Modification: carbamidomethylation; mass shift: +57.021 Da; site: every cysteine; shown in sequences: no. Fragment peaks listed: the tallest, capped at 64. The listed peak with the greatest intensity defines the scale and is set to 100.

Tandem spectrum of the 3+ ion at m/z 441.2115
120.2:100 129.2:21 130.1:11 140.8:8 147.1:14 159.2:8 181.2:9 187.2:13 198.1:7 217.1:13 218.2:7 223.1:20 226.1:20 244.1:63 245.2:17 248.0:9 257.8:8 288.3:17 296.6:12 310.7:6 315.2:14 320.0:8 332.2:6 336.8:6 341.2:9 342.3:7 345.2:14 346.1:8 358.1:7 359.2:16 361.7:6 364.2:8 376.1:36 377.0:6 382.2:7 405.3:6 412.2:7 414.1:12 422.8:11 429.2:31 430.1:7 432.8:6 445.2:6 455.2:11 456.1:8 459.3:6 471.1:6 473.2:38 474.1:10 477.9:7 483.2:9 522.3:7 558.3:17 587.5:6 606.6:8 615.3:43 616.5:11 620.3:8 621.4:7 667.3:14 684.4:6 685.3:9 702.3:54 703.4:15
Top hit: KSCPFSGENAPK (confidence 0.99)
PTMs: only the fixed ones
Calculated monoisotopic mass: 1320.6132 Da
Mass error: -0.4 ppm
Backbone bonds with an ion: 9 of 11
Source protein: Small ribosomal subunit protein bS18 (rpsR, A9W8G3)
Species: Methylorubrum extorquens
Measured neutral mass: 1320.613 Da
Residues whose order the peaks leave open: K1-C3
Fragment assignments:
y1: 147.1
y2: 244.1
y3: 315.2
y4: 429.2
y5: 558.3
y6: 615.3
y7: 702.3
b3: 376.1
b4: 473.2
b5: 620.3
y2-H2O: 226.1
b2-H2O: 198.1
b3-H2O: 358.1
b4-H2O: 455.2
b6-H2O++: 345.2
a4: 445.2
immonium F: 120.2
b3 M+1: 377.0
y4 M+1: 430.1
b4 M+1: 474.1
y6 M+1: 616.5
y7 M+1: 703.4

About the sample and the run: The analysed material came from Methylorubrum extorquens PA1. Protease used: trypsin. Run on Orbitrap Fusion, fragmented with HCD. MS2 resolution: low (0.5 m/z tolerance).